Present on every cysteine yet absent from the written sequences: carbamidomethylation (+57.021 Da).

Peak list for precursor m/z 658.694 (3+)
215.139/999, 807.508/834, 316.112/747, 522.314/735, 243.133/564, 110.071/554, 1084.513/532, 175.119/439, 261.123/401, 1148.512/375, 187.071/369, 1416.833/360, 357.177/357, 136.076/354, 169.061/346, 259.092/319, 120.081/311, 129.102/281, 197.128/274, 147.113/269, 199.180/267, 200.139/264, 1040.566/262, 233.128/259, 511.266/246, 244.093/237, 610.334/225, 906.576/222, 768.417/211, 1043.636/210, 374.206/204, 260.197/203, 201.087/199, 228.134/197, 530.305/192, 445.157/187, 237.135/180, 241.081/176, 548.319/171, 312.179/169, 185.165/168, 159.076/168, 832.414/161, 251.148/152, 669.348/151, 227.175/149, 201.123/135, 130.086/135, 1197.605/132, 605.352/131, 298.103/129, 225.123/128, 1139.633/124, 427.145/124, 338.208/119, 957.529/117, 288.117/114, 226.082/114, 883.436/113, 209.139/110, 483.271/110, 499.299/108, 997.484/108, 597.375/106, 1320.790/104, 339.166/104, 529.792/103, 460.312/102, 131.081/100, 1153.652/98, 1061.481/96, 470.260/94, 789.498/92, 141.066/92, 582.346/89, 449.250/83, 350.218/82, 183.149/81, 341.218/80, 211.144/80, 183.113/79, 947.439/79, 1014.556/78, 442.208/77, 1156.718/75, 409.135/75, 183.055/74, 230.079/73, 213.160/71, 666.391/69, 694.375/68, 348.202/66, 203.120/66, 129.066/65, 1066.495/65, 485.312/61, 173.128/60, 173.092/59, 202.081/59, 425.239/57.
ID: (fo)-SAEELPYLHVPLHTVIK
Reliability: 85%
Runners-up: none found
Monoisotopic mass: 1973.0622 Da
Matched intensity: 36%
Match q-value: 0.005
Precursor neutral mass: 1973.060 Da
Residues whose order the peaks leave open: S1-A2, P6-Y7, P11-L12, T14-V15
Assigned peaks:
  147.113 y1
  260.197 y2
  460.312 y4
  597.375 y5
  807.508 y7
  906.576 y8
  1043.636 y9
  1156.718 y10
  1416.833 y12
  187.071 b2
  316.112 b3
  445.157 b4
  129.102 y1-H2O
  130.086 y1-NH3
  789.498 y7-H2O
  169.061 b2-H2O
  298.103 b3-H2O
  427.145 b4-H2O
  159.076 a2
  288.117 a3
  348.202 int(PLH)
  350.218 int(LHV)
  374.206 int(LPY)
  449.250 int(PLHT)
  511.266 int(PYLH)
  548.319 int(PLHTV)
  610.334 int(PYLHV)
  110.071 H immonium
  136.076 Y immonium

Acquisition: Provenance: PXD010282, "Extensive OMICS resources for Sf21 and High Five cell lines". Organisms in this study: Spodoptera frugiperda and Trichoplusia ni. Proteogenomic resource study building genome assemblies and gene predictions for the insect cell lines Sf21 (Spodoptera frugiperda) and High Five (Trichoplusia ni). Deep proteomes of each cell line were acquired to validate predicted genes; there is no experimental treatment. Experimental condition: strain: Sf21; material: cells; extract: tryptic peptides, high pH reversed-phase prefractionated; method: MaxQuant Andromeda peak list, HCD FTMS. Protease for the digest: trypsin. These are deconvoluted peaks, so an ion of higher charge, the precursor included, can appear at its 1+ m/z.